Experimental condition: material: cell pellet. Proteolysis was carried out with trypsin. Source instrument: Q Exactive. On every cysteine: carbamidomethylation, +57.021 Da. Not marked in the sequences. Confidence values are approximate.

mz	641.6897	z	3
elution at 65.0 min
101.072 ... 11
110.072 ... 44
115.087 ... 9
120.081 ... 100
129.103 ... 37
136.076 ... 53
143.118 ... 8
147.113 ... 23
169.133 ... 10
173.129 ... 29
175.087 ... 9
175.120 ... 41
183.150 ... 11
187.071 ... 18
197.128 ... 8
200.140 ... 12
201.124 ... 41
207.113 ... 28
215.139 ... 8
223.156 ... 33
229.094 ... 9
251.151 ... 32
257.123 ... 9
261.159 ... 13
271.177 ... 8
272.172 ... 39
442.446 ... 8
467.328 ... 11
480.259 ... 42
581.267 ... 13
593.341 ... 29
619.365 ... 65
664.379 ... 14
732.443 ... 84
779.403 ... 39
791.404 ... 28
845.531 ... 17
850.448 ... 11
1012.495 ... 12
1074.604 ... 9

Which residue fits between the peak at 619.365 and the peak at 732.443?
The separation is 113.078, consistent with leucine or isoleucine (L/I) at residue mass 113.084.

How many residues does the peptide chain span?
Peptide length = 19 residues.

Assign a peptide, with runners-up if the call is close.
HITAGIADAGGNIITMVIR
Confidence: 99%
Close rivals: none in contention

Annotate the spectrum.
Imm-H 110.072, y1 175.120, int(AD) 187.071, int(IT-18) 197.128, int(IT) 215.139, a2 223.156, int(GGN) 229.094, b2 251.151, y2-17 271.177, b5 480.259, b6 593.341, y5 619.365, b7 664.379, y6 732.443, b8 779.403, y7 845.531, b9 850.448

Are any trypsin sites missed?
None present.

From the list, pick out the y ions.
y1, y5, y6 and y7.

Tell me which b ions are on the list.
b2, b5, b6, b7, b8 and b9.

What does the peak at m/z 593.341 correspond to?
The peak at m/z 593.341 comes from b6, that is, the first 6 residues (HITAGI), charge 1+.